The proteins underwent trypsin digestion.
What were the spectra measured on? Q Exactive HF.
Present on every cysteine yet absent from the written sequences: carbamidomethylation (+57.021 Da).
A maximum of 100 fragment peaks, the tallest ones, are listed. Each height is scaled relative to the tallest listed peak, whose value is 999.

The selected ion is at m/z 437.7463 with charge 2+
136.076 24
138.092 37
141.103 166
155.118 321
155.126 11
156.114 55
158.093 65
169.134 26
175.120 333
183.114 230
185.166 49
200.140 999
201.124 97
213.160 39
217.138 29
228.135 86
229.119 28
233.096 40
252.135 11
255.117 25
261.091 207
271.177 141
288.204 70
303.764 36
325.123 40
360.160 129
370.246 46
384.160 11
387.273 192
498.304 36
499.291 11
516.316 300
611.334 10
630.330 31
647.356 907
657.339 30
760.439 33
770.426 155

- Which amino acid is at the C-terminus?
  Arginine [R].

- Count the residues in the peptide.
  The peptide is 7 residues long.

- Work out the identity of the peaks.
  175.120 is y1, 288.204 is y2, 387.273 is y3, 516.316 is y4, 647.356 is y5, 760.439 is y6, 228.135 is b2, 158.093 is y1-NH3, 271.177 is y2-NH3, 370.246 is y3-NH3, 498.304 is y4-H2O, 499.291 is y4-NH3, 630.330 is y5-NH3, 200.140 is a2, 185.166 is internal VL-CO, 201.124 is internal EV-CO, 213.160 is internal VL, 229.119 is internal EV, 233.096 is internal ME-CO, 261.091 is internal ME, 360.160 is internal MEV

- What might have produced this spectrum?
  NIMEVLR, very high, 98%

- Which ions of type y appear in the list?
  y1, y2, y3, y4, y5 and y6.